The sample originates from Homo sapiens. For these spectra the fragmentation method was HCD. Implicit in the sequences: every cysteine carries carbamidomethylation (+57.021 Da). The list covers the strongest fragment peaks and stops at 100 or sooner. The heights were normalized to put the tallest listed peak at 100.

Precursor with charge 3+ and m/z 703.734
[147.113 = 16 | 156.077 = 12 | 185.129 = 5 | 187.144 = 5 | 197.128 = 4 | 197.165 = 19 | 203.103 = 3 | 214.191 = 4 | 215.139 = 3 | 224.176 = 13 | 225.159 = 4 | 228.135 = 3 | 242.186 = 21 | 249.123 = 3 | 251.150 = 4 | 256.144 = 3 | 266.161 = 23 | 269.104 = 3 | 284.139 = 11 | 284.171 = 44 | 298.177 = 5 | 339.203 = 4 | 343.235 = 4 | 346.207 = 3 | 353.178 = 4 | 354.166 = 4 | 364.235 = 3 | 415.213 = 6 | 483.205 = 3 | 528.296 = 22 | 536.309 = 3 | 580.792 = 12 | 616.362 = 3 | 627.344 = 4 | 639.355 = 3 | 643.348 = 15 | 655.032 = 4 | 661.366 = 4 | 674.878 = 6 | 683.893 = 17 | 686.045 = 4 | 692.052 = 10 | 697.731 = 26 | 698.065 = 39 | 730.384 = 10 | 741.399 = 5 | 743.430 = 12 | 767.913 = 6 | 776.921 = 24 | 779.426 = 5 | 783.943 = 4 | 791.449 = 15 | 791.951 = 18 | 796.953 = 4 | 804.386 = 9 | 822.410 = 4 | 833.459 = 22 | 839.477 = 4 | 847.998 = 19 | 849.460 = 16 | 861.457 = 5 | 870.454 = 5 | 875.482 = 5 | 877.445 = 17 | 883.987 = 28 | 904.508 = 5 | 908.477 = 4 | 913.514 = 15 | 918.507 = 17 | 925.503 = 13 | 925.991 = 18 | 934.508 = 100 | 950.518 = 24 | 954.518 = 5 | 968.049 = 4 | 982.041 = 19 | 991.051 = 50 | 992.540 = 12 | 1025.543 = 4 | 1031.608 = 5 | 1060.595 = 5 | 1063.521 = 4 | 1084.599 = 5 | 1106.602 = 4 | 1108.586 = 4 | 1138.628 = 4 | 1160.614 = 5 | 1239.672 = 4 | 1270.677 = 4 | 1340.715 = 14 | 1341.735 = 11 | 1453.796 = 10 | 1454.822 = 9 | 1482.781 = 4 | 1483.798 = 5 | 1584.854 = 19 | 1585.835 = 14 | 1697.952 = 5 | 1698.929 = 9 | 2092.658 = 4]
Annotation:
147.113: y1
284.171: y2
415.213: y3
528.296: y4
950.518: y8
1106.602: y9
627.344: y10++
683.893: y11++
741.399: y12++
776.921: y13++
833.459: y14++
883.987: y15++
934.508: y16++
991.051: y17++
242.186: b2
343.235: b3
743.430: b7
791.449: b14++
847.998: b15++
913.514: b16++
982.041: b17++
266.161: y2-H2O
674.878: y11-H2O++
767.913: y13-H2O++
875.482: y15-NH3++
925.503: y16-H2O++
925.991: y16-NH3++
224.176: b2-H2O
225.159: b2-NH3
839.477: b8-NH3
904.508: b16-H2O++
214.191: a2
697.731: prec-H2O+++
698.065: prec-NH3+++
185.129: internal LA
187.144: internal LT-CO
197.128: internal LT-H2O
203.103: internal TT
215.139: internal LT
269.104: internal MH
536.309: internal PPIDL
791.951: b14++ isotope
Proposed sequence: KLTTLADLFRPPIDLMHK (confidence 0.99)
Modifications: none
Chemical formula: C97H161N25O25S
Monoisotopic mass: 2108.1816 Da
Taxon: Homo sapiens
Residues whose order the peaks leave open: P11-D14